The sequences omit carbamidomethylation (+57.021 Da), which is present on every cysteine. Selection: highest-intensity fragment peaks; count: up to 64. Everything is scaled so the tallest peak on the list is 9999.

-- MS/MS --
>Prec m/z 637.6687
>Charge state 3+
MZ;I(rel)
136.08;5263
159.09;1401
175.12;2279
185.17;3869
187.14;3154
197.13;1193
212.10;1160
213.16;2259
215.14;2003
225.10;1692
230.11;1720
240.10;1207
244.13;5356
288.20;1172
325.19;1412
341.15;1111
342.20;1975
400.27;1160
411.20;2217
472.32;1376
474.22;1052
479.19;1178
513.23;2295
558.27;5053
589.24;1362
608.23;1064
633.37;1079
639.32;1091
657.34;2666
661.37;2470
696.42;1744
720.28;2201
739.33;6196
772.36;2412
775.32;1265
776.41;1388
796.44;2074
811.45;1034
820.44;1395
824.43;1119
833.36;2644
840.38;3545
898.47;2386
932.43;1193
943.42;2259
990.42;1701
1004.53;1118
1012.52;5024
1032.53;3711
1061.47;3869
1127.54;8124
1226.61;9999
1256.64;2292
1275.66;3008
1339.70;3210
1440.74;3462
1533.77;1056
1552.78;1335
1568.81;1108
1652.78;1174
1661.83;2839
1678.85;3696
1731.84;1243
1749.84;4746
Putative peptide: LTQQTIVDNSDSHALIR - highly likely, 90%; alternatively ITQQTIVDNSDSHALIR - less likely, 5%
Modified residues: none; Precursor error: -0.8 ppm; Share of listed intensity explained: 33%; Bonds covered: 13 of 16; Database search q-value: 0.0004; Precursor neutral mass: 1909.984 Da; Residues whose order the peaks leave open: L1-T2, S12-H13, A14-L15
Labelled peaks for the leading candidate: 175.12 y1, 187.14 a2, 197.13 b2-H2O, 215.14 b2, 288.20 y2, 325.19 b3-H2O, 472.32 y4, 696.42 y6, 811.45 y7, 898.47 y8, 1012.52 y9, 1127.54 y10, 1226.61 y11, 1339.70 y12, 1440.74 y13, 1568.81 y14, 1678.85 y15-H2O

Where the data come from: Sample source (organism): Nematostella vectensis. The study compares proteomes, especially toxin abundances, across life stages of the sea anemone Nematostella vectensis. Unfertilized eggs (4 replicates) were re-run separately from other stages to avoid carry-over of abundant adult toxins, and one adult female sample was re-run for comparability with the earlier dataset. The proteins had been digested by trypsin. Acquisition was done on Q Exactive. Fragments with a clear isotope pattern were recalculated as singly charged ions.